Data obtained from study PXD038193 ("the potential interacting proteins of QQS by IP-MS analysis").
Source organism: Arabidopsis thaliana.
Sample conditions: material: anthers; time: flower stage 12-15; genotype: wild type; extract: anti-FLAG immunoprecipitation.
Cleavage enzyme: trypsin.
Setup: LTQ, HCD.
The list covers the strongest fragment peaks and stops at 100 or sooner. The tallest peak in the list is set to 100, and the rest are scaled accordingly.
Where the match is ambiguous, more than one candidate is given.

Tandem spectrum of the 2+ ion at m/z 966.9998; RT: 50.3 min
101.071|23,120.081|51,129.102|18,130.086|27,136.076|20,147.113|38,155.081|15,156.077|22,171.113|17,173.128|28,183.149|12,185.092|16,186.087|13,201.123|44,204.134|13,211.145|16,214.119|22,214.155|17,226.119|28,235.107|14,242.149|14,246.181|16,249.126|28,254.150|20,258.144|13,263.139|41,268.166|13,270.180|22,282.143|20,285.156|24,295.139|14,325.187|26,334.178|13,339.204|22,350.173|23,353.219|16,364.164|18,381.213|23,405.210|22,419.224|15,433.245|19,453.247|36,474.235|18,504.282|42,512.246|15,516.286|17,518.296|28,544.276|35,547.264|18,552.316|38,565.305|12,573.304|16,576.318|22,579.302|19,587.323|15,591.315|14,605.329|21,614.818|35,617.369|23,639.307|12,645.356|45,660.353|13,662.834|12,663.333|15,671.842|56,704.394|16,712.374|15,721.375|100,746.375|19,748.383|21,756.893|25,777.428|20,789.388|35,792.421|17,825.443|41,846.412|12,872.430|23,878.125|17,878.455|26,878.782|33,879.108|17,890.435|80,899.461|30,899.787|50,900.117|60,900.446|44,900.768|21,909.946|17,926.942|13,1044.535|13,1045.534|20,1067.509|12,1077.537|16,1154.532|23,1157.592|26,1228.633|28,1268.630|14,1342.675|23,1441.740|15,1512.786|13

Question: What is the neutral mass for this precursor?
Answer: Computed: 1931.985 Da. Method: (m/z − 1.00728) × 2.

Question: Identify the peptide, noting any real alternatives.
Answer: FRQDIETPGLANVAATVM (0.99)

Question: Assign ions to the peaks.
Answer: immonium Q = 101.071, immonium F = 120.081, GLA internal = 242.149, y2 = 249.126, PGL internal = 268.166, ANV internal = 285.156, PGLA internal = 339.204, y3 = 350.173, PGLAN internal = 453.247, y5-H2O = 474.235, b4 = 547.264, PGLANV internal = 552.316, y6-H2O = 573.304, b10²⁺ = 579.302, y6 = 591.315, b11²⁺ = 614.818, b5 = 660.353, b12-H2O²⁺ = 662.834, b12-NH3²⁺ = 663.333, b12²⁺ = 671.842, b13-H2O²⁺ = 712.374, b13²⁺ = 721.375, b14-NH3²⁺ = 748.383, b14²⁺ = 756.893, b6 = 789.388, b15²⁺ = 792.421, b7-H2O = 872.430, b7 = 890.435, b10 = 1157.592, b11 = 1228.633, b12 = 1342.675, b13 = 1441.740, b14 = 1512.786

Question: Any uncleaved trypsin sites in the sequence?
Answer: 1 missed, following R2.

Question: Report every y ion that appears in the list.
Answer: y2, y3 and y6.